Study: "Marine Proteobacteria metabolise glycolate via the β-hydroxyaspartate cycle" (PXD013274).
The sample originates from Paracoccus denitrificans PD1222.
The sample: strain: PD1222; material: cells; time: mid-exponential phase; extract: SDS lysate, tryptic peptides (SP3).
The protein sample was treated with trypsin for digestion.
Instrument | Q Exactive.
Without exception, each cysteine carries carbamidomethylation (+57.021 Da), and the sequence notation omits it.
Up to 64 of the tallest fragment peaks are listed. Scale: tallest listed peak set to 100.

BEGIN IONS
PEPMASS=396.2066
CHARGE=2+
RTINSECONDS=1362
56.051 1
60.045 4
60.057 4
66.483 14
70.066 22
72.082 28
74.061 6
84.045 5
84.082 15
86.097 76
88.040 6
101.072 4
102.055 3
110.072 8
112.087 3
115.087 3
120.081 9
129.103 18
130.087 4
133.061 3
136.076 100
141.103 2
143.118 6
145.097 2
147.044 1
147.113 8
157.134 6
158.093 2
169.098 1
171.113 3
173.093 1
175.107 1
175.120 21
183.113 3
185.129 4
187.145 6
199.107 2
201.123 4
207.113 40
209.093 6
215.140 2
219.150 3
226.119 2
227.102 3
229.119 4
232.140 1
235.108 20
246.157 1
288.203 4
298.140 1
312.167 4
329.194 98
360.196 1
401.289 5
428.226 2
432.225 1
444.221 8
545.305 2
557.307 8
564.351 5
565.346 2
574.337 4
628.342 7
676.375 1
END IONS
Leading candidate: YAIDPGR
Certainty: near certain
Modified residues: none
Mass error: +1.6 ppm
Explained intensity: 67%
Protein's organism: Paracoccus denitrificans
Precursor neutral mass: 790.399 Da
Annotation:
175.120,y1 +R
232.140,y2 +G
329.194,y3 +P
444.221,y4 +D
557.307,y5 +I
628.342,y6 +A
235.108,b2 +YA
158.093,y1-NH3
312.167,y3-NH3
207.113,a2
157.134,int AI-CO
185.129,int AI
201.123,int ID-CO
229.119,int ID
70.066,imm P
86.097,imm L/I
88.040,imm D
112.087,imm R-NH3
136.076,imm Y